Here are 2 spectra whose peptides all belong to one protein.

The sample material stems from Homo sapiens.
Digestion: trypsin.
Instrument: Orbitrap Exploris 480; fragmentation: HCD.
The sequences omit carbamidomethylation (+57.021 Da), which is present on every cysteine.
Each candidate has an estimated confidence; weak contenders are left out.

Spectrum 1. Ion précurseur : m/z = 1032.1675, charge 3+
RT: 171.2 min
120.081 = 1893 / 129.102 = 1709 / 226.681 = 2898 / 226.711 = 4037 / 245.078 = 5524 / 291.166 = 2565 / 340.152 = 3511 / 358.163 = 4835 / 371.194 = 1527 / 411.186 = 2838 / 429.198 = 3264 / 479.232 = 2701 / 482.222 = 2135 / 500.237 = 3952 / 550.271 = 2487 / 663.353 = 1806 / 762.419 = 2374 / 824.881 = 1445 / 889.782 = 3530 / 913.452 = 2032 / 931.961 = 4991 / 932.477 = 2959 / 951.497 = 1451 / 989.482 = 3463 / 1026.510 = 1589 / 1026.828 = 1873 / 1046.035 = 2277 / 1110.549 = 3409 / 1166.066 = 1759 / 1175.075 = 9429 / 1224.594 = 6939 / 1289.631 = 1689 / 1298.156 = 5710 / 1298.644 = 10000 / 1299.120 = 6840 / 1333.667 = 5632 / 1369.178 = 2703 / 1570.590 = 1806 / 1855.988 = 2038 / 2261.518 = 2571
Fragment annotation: 291.17 y3+ +SGK; 479.23 y5+ +GM; 550.27 y6+ +A; 663.35 y7+ +L; 762.42 y8+ +V; 931.96 y17++; 989.48 y18++ +D; 1046.04 y19++ +L; 1110.55 y20++ +E; 1175.08 y21++ +E; 1224.59 y22++ +V; 1298.16 y23++ +F; 1333.67 y24++ +A; 1369.18 y25++ +A; 245.08 b2+ +ED; 358.16 b3+ +L; 429.20 b4+ +A; 500.24 b5+ +A; 129.10 y1-H2O+; 1166.07 y21-H2O++; 1289.63 y23-NH3++; 340.15 b3-H2O+; 411.19 b4-H2O+; 482.22 b5-H2O+; 1026.51 prec-NH3+++; 371.19 internal-DLAA; 120.08 imm. F
Rank 1: EDLAAFVEELDKVESQEREDVLAGMSGK
Certainty: confident, 99%

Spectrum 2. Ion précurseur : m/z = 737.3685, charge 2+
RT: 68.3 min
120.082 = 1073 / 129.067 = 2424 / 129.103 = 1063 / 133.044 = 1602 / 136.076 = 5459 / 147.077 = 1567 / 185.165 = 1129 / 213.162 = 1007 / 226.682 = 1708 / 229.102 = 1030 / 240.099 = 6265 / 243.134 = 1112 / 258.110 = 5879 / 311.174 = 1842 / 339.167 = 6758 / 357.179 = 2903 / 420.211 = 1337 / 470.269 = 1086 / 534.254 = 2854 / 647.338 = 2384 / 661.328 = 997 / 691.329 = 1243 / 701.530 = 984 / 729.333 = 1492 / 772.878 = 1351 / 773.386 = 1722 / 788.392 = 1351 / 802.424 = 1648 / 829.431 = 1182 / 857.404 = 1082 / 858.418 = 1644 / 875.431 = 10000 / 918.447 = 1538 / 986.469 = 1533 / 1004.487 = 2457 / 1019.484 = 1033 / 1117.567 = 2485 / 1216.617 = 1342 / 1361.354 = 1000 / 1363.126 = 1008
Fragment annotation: 420.21 y4+; 534.25 y5+ +N; 647.34 y6+ +L; 875.43 y8+ +PM; 1004.49 y9+ +E; 1117.57 y10+ +L; 1216.62 y11+ +V; 258.11 b2+ +EQ; 357.18 b3+ +V; 470.27 b4+ +L; 129.10 y1-H2O+; 858.42 y8-NH3+; 986.47 y9-H2O+; 240.10 b2-H2O+; 339.17 b3-H2O+; 185.17 internal-VL-CO; 213.16 internal-VL; 229.10 internal-PM; 243.13 internal-LE
Rank 1: EQVLEPMLNGTDK
Certainty: confident, 99%

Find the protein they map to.
DNA topoisomerase 2-beta (TOP2B, Q02880).